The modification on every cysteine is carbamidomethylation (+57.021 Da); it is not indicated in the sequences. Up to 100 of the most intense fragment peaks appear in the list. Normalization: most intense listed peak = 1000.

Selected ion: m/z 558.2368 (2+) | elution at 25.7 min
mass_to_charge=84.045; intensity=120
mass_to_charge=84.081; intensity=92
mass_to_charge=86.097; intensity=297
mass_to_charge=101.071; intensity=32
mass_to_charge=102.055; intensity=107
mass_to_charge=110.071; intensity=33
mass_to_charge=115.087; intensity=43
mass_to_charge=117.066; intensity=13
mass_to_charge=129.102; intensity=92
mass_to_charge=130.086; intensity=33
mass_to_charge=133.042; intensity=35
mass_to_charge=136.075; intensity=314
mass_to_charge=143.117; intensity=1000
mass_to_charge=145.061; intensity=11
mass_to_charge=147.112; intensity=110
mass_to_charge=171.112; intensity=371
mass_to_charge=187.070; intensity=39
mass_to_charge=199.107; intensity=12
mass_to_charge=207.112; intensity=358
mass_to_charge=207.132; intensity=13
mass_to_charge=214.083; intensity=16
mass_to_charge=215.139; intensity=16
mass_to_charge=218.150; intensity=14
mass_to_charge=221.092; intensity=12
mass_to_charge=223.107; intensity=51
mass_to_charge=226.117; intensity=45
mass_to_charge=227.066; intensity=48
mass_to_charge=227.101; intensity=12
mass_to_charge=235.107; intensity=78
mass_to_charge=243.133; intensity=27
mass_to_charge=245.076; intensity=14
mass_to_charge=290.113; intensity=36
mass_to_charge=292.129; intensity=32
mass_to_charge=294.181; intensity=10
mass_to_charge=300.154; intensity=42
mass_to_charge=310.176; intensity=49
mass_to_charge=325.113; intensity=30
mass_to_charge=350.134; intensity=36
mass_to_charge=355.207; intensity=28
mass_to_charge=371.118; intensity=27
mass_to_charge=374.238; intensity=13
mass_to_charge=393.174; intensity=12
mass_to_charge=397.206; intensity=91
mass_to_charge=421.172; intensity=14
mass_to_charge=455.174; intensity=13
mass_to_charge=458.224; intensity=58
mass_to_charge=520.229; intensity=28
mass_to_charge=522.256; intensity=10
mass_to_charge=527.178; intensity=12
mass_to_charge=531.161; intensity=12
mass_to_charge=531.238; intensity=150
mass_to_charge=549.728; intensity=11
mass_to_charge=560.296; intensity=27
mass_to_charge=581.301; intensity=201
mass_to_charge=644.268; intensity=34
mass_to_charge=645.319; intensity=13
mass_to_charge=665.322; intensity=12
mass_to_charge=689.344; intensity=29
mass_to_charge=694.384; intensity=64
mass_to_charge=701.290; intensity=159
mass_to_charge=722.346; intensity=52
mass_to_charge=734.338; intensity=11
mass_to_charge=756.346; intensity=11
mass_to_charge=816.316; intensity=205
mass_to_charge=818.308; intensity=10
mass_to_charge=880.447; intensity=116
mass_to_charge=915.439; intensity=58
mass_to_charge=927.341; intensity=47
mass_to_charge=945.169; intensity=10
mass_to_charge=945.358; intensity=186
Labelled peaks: {"84.05": "immonium E-H2O", "84.08": "immonium K-NH3", "86.10": "immonium L/I", "102.06": "immonium E", "117.07": "internal GS-CO", "129.10": "y1-H2O", "130.09": "y1-NH3", "133.04": "immonium C(cam)", "136.08": "immonium Y", "143.12": "a2", "145.06": "internal GS", "147.11": "y1", "171.11": "b2", "215.14": "internal LE-CO", "227.07": "internal ED-H2O", "243.13": "internal LE", "245.08": "internal ED", "300.15": "b3", "310.18": "y2", "397.21": "y3", "644.27": "y5", "701.29": "y6", "816.32": "y7", "927.34": "y8-H2O", "945.36": "y8"}
ID: GLEDGSCSYK (prob. 99%)
Explained intensity: 65%; Protein match: Heterogeneous nuclear ribonucleoprotein L (HNRNPL, P14866); Taxon: Homo sapiens; Measured neutral mass: 1114.459 Da; Residues the ladder does not order: G1-L2, S6-C7

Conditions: The origin of the sample is Homo sapiens. The sample: strain: K562; treatment: none (nuclear proteome); extract: nuclear extract, FASP digest; method: label-free, SAX fractionation; fraction: SAX pH 8. Note that fragmentation was by HCD.